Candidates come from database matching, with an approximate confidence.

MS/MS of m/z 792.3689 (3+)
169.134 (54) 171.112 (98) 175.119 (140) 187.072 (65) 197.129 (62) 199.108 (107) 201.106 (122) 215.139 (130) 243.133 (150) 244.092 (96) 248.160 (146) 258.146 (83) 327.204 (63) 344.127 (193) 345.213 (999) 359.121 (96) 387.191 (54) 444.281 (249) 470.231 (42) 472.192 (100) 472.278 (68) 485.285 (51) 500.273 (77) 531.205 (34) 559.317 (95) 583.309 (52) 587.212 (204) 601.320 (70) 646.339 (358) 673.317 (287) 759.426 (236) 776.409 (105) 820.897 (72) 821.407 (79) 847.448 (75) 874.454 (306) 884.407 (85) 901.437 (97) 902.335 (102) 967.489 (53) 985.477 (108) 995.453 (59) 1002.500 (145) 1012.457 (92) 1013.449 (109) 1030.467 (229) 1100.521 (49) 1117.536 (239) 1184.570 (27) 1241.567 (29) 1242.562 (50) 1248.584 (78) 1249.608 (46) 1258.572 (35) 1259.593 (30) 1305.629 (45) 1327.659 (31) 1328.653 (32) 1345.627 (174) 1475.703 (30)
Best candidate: LESGLTNGEEPMDQDLSDVPTK
Match confidence: very high
PTMs: none
Chemical formula: C98H159N25O41S
Precursor mass error: +0.1 ppm
Intensity explained: 81%
Backbone bonds with an ion: 16 of 21
Protein: Cleavage and polyadenylation specificity factor subunit 2 (Cpsf2, O35218)
Precursor neutral mass: 2374.085 Da
Identified fragments: y2 248.16, y3 345.21, y4 444.28, y5 559.32, y6 646.34, y7 759.43, y8 874.45, y9 1002.50, y10 1117.54, y11 1248.58, y12 1345.63, y12++ 673.32, b2 243.13, b4 387.19, b5 500.27, b6 601.32, b9 901.44, b10 1030.47, b12 1258.57, y3-H2O 327.20, y9-NH3 985.48, y10-NH3 1100.52, b6-H2O 583.31, b9-NH3 884.41, b10-H2O 1012.46, b10-NH3 1013.45, a2 215.14, a5 472.28, internal VP-CO 169.13, internal GL 171.11, internal GE 187.07, internal VP 197.13, internal PT 199.11, internal DQ 244.09, internal SGL 258.15, internal PMD 344.13, internal DQD 359.12, internal PMDQD 587.21

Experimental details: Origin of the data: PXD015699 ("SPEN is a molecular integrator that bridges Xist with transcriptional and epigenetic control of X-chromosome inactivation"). The sample is from Mus musculus. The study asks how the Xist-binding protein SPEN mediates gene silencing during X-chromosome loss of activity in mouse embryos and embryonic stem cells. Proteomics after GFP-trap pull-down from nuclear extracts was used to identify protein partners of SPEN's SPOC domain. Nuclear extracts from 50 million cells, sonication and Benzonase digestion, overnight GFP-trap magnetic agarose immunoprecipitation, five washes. Recorded for this sample: material: nuclear extract; extract: GFP-trap immunoprecipitate. For digestion, trypsin was used. Acquired on Q Exactive HF-X with HCD.